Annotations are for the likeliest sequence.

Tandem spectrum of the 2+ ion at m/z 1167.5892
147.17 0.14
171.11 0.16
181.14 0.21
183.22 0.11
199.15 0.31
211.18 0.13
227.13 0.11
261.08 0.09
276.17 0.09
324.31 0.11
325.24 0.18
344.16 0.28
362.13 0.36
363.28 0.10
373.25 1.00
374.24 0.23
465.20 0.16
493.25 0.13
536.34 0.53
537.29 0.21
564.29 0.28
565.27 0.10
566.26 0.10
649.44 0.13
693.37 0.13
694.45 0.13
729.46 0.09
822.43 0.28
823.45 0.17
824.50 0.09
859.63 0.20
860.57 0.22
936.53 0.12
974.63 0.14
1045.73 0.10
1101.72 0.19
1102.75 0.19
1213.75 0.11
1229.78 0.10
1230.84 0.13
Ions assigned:
| m/z | ion |
|---|---|
| 147.17 | y1 |
| 276.17 | y2 |
| 373.25 | y3 |
| 536.34 | y4 |
| 649.44 | y5 |
| 859.63 | y7 |
| 1101.72 | y10 |
| 1229.78 | y11 |
| 171.11 | b2 |
| 974.63 | y17-18^2 or b9-18 |
| 374.24 | y3+i |
| 537.29 | y4+i |
Top hit: GIPTYMAEEIQGANPILYPEK [90%]
Formula: C106H164N24O33S | Monoisotopic mass: 2333.1613 Da | Precursor error: +1.1 ppm | Explained intensity: 41% | Order taken from the database: G1-I2, P3-I10, G12-N14, P15-I16

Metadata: Digestion: trypsin. The method of fragmentation was HCD. Expect fragment mass errors of up to 0.5 m/z.